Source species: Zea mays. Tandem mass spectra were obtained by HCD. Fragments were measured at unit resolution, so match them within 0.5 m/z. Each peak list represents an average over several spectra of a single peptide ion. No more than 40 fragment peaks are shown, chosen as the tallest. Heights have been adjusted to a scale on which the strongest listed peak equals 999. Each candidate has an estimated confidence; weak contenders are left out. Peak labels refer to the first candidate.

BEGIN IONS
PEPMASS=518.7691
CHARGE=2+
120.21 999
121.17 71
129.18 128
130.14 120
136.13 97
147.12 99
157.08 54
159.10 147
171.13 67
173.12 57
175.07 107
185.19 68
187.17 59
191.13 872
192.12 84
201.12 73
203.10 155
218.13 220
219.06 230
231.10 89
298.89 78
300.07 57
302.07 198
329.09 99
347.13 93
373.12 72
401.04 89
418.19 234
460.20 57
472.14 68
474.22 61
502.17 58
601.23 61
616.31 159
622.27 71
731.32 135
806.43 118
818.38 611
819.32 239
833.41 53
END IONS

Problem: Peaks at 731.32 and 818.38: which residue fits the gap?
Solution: Gap 87.06: serine (S), residue mass 87.03.

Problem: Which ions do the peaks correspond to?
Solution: {"120.21": "imm. F", "147.12": "y1", "191.13": "a2", "218.13": "y2", "219.06": "b2", "329.09": "y3-H2O", "347.13": "y3", "418.19": "y4", "474.22": "y9-H2O++", "502.17": "b5-H2O", "601.23": "b6-H2O", "616.31": "y6", "731.32": "y7", "818.38": "y8"}

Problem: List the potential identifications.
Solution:
* AFSDVVAEAK	secure, 99%